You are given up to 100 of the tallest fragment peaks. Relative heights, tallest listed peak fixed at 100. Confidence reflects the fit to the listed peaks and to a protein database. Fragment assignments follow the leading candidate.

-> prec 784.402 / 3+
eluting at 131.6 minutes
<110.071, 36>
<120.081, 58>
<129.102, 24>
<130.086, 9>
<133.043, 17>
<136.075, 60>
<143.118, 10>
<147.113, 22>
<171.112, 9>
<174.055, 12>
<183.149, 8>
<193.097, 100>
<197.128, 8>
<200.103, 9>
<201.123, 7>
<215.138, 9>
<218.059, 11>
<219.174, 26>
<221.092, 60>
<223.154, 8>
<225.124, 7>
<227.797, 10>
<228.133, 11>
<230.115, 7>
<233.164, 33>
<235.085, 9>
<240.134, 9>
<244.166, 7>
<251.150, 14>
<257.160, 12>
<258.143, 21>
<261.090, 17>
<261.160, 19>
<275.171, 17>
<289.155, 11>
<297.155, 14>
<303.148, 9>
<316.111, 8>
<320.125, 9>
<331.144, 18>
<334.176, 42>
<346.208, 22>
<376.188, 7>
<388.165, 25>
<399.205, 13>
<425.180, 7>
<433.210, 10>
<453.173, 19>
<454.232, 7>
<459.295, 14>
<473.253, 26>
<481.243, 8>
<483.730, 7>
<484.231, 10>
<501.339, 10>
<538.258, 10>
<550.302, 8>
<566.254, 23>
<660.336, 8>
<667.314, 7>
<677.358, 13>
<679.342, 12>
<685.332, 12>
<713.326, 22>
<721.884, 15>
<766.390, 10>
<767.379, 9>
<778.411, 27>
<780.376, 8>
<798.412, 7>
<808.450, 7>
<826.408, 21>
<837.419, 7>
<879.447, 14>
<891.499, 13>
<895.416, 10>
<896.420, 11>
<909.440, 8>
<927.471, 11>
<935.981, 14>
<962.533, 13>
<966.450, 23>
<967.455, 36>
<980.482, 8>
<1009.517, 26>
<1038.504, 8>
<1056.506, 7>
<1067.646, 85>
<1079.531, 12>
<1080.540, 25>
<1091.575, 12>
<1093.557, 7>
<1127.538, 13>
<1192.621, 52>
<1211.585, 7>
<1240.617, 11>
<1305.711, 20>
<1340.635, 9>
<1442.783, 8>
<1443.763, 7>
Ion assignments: [(193.097, "a2"), (221.092, "b2"), (136.075, "Y immonium"), (120.081, "F immonium"), (1192.621, "y10"), (334.176, "b3"), (110.071, "H immonium"), (233.164, "int IF-CO"), (778.411, "y6"), (473.253, "y8-NH3^2+"), (1009.517, "y17^2+"), (129.102, "y1-H2O"), (346.208, "y3"), (147.113, "y1"), (258.143, "y2-NH3"), (1305.711, "y11"), (453.173, "int DEAH"), (261.160, "int IF"), (275.171, "y2"), (721.884, "y12^2+"), (935.981, "y16^2+"), (251.150, "int HI"), (879.447, "y15^2+"), (459.295, "y4"), (677.358, "y5"), (962.533, "y8"), (891.499, "y7"), (1091.575, "y9"), (257.160, "y2-H2O"), (927.471, "y16-NH3^2+"), (433.210, "int LTW[Dioxidation]"), (130.086, "y1-NH3"), (200.103, "int AQ"), (320.125, "int TW[Dioxidation]"), (215.138, "int IT"), (223.154, "int HI-CO"), (909.440, "b8"), (481.243, "b4"), (1442.783, "y12"), (197.128, "int IT-H2O"), (660.336, "y5-NH3"), (376.188, "int FID")]
Likeliest peptide: GYIFIDEAHITEALTW[Dioxidation]LAQK (confidence 0.90)
Monoisotopic mass: 2350.1845 Da | Cleavages seen: 16 of 19 | Organism: Bos taurus | Observed mass: 2350.184 Da

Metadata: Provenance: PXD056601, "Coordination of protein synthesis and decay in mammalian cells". Organism of origin: Mus musculus. Proteins were subjected to digestion with trypsin. Mass spectrometer Orbitrap Exploris 480, fragmentation HCD.